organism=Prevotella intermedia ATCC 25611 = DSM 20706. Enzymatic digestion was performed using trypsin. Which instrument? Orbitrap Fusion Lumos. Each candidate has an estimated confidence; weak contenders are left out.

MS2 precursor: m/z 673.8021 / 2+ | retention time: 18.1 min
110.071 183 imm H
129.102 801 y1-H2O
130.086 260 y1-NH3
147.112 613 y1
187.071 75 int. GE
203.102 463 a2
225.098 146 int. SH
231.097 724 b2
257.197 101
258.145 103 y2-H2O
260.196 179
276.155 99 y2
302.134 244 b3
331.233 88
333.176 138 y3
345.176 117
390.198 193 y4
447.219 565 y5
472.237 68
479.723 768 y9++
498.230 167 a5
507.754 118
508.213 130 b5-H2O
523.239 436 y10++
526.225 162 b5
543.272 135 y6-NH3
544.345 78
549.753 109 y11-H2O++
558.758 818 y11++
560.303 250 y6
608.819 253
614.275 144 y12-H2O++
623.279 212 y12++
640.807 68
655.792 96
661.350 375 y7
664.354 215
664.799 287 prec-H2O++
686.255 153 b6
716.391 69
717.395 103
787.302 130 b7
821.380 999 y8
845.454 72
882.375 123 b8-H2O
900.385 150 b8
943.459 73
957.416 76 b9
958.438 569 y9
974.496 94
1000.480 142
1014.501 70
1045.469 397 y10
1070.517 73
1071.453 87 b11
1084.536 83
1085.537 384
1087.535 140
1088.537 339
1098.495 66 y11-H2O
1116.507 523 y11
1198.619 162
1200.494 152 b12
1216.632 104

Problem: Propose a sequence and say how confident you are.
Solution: TEASHC[Carbamidomethyl]TIGGGEK [0.99]
Probably mixed in: KKNEQGDAAAAIK (2+), giving 257.197: b2 | 260.196: y2 | 331.233: y3 | 544.345: y6 | 716.391: y8 | 1084.536: b11 | 1087.535: y11